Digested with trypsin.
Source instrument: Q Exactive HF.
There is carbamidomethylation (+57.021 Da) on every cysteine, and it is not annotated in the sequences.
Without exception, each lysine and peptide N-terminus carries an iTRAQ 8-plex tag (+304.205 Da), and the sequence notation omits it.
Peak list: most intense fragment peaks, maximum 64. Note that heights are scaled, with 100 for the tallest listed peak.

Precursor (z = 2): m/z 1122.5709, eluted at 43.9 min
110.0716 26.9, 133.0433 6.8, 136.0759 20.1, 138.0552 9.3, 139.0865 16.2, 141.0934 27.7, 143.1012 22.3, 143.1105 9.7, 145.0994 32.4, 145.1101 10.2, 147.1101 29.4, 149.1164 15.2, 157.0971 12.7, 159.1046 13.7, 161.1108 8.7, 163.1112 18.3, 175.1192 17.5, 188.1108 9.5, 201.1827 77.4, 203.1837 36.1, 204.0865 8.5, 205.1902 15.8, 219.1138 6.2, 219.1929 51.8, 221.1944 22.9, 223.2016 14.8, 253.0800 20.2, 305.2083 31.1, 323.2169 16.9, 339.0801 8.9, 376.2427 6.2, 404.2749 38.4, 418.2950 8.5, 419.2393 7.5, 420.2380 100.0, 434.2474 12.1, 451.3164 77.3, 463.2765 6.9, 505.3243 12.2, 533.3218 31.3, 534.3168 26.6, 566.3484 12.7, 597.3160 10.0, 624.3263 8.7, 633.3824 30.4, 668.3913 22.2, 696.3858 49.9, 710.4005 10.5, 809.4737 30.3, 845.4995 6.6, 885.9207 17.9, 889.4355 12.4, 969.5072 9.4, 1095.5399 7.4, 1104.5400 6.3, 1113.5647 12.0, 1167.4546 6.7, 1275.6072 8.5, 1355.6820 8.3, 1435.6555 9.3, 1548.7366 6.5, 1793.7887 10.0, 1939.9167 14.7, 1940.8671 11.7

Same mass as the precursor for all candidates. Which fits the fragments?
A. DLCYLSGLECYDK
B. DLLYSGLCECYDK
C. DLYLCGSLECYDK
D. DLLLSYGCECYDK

C (DLYLCGSLECYDK). Tally of matched b and y ions: 10 for A, 9 for B, 14 for C and 7 for D.

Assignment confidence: very likely
Ions assigned:
ion	m/z
imm C(cam)	133.0433
imm Y	136.0759
b1	420.2380
y1	451.3164
a2	505.3243
b2	533.3218
y2	566.3484
a3	668.3913
b3	696.3858
b4	809.4737
y4	889.4355
b5	969.5072
b7-H2O	1095.5399
b7	1113.5647
y8	1275.6072
b9	1355.6820
y9	1435.6555
y10	1548.7366
b12	1793.7887